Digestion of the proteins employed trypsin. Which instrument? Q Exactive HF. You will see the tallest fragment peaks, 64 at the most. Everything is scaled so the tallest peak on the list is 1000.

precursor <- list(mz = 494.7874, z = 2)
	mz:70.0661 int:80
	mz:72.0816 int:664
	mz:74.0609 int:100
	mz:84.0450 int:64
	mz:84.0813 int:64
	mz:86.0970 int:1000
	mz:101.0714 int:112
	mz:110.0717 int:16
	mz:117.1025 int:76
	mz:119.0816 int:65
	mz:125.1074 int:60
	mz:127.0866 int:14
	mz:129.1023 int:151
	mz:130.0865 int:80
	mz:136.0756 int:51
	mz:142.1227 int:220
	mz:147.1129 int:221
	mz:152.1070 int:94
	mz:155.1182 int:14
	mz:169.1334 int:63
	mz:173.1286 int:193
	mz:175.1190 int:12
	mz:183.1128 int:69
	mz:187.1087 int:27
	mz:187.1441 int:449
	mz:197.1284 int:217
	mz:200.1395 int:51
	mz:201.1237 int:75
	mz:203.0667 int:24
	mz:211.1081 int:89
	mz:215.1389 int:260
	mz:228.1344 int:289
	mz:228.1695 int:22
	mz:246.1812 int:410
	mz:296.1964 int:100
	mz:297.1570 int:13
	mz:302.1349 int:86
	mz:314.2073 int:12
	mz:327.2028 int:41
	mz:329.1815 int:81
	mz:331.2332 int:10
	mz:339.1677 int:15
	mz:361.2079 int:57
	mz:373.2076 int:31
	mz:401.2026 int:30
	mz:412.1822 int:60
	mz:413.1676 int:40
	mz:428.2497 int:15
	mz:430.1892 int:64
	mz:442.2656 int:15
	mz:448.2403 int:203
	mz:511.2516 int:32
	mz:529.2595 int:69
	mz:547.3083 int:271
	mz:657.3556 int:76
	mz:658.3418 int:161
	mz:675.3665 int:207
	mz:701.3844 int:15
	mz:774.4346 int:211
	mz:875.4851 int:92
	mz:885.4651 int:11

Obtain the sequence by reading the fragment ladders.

The precursor appears at m/z 494.7874 with charge 2+; its neutral mass is 987.560 Da.

The y series goes from the C-terminus, and its starting value is water plus a proton (19.018):
y1 147.1129: +128.0951 = K
y2 246.1812: +99.0683 = V
y3 361.2079: +115.0267 = D
y4 448.2403: +87.0324 = S
y5 547.3083: +99.0680 = V
y6 675.3665: +128.0582 = Q
y7 774.4346: +99.0681 = V
y8 875.4851: +101.0505 = T
Between the last y ion and the whole peptide (MH+): 113.08 = L/I

With a proton (1.007) as the starting point, the b ladder from the N-terminus reads:
b2 215.1389: +214.1316 = perhaps L/I + T (order unknown)
b3 314.2073: +99.0684 = V
b4 442.2656: +128.0583 = Q

Matched to LTVQVSDVK, 987.560 Da calc. The mass differences alone cannot distinguish L from I.

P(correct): 99%
Peak labels: 72.0816 -> imm V | 74.0609 -> imm T | 84.0450 -> imm Q-NH3 | 84.0813 -> imm K-NH3 | 86.0970 -> imm L/I | 101.0714 -> imm Q | 129.1023 -> y(1)-H2O | 130.0865 -> y(1)-NH3 | 147.1129 -> y(1) | 173.1286 -> int. TV-CO | 183.1128 -> int. TV-H2O | 187.1087 -> int. VS | 187.1441 -> a(2) | 197.1284 -> b(2)-H2O | 200.1395 -> int. VQ-CO | 201.1237 -> int. TV | 203.0667 -> int. SD | 215.1389 -> b(2) | 228.1344 -> int. VQ | 228.1695 -> y(2)-H2O | 246.1812 -> y(2) | 296.1964 -> b(3)-H2O | 302.1349 -> int. VSD | 314.2073 -> b(3) | 327.2028 -> int. VQV | 329.1815 -> y(6)-H2O++ | 361.2079 -> y(3) | 401.2026 -> int. VSDV | 428.2497 -> int. TVQV | 442.2656 -> b(4) | 448.2403 -> y(4) | 547.3083 -> y(5) | 657.3556 -> y(6)-H2O | 658.3418 -> y(6)-NH3 | 675.3665 -> y(6) | 774.4346 -> y(7) | 875.4851 -> y(8)